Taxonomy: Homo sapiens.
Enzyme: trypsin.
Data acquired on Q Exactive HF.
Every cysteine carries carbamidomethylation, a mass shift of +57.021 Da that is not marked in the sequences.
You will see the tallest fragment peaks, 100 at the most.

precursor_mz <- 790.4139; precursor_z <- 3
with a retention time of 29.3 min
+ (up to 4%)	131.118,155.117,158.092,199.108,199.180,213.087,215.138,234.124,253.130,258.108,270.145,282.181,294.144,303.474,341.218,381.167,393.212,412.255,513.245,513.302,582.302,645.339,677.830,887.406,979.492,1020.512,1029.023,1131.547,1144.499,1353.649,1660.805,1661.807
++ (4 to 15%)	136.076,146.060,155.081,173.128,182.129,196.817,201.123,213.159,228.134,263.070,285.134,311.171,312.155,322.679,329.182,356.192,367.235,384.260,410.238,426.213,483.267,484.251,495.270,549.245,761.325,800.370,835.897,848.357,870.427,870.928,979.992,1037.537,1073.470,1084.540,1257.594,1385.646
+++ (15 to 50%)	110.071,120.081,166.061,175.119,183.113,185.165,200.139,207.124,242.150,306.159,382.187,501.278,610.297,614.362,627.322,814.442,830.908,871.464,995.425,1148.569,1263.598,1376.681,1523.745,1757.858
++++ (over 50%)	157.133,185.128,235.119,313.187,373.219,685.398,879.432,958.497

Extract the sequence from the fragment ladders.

The precursor is at m/z 790.4139, its charge is 3+, and its neutral mass is 2368.220 Da.

y ions in order from the C-terminus, measured from water plus a proton (19.018):
y1 175.119: +156.101 = R
y3 373.219: +198.100 = a gap (could be P + T, in either order)
y4 501.278: +128.059 = Q
y5 614.362: +113.084 = L/I
y6 685.398: +71.036 = A
y7 814.442: +129.044 = E
y8 871.464: +57.022 = G
y9 958.497: +87.033 = S
y10 1148.569: +190.072 = W(+3.99)
y11 1263.598: +115.029 = D
y12 1376.681: +113.083 = L/I
y13 1523.745: +147.064 = F
y14 1660.805: +137.060 = H
y15 1757.858: +97.053 = P
Delta (MH+ - last y): 611.37 = residues not identified by this step

The b ladder begins at 1.007 (a proton) and is read from the N-terminus:
b2 185.128: +184.121 = a gap (could be A + L/I, in either order)
b3 313.187: +128.059 = Q
b4 412.255: +99.068 = V
b5 513.302: +101.047 = T

From b 513.302, y 1757.858 and the neutral mass: 99.07 = V

Partial sequence: [gap 184.121]QVTVPHFLDW(kyn)SGEALQ[gap 198.100]R. Each L may be isoleucine.

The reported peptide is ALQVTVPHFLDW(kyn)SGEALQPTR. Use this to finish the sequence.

Gap 184.121 -> AL (184.121)
Gap 198.100 -> PT (198.100)
Its calculated mass is 2368.218 Da, and the precursor gives 2368.220.

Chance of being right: 90%
Explained peaks: {"235.119": "int(PH)", "157.133": "a2", "373.219": "y3", "313.187": "b3", "185.128": "b2", "879.432": "y15++", "685.398": "y6", "958.497": "y9", "871.464": "y8", "1523.745": "y13", "1376.681": "y12", "501.278": "y4", "1148.569": "y10", "614.362": "y5", "1263.598": "y11", "610.297": "int(PHFLD)", "200.139": "int(QV-CO)", "120.081": "Imm-F", "110.071": "Imm-H", "175.119": "y1", "207.124": "int(PH-CO)", "830.908": "y14++", "1757.858": "y15", "242.150": "int(LQ)", "183.113": "int(VT-H2O)", "382.187": "int(PHF)", "814.442": "y7", "228.134": "int(QV)", "356.192": "y3-NH3", "201.123": "int(VT)", "800.370": "int(PHFLDW(kyn))", "173.128": "int(VT-CO)", "870.928": "y15-NH3++", "484.251": "y4-NH3", "311.171": "int(QVT-H2O)", "285.134": "int(HF)", "483.267": "y4-H2O", "329.182": "int(QVT)", "495.270": "int(PHFL)", "1084.540": "y19-NH3++", "410.238": "int(ALQP)", "870.427": "y15-H2O++", "384.260": "a4", "979.992": "y17++ isotope", "513.245": "int(HFLD)", "412.255": "b4", "1029.023": "y18++", "258.108": "int(GEA)", "1661.807": "y14 isotope", "1131.547": "y10-NH3", "513.302": "b5", "341.218": "int(LQV)", "1020.512": "y18-NH3++", "979.492": "y17++", "158.092": "y1-NH3", "199.108": "int(PT)", "1660.805": "y14"}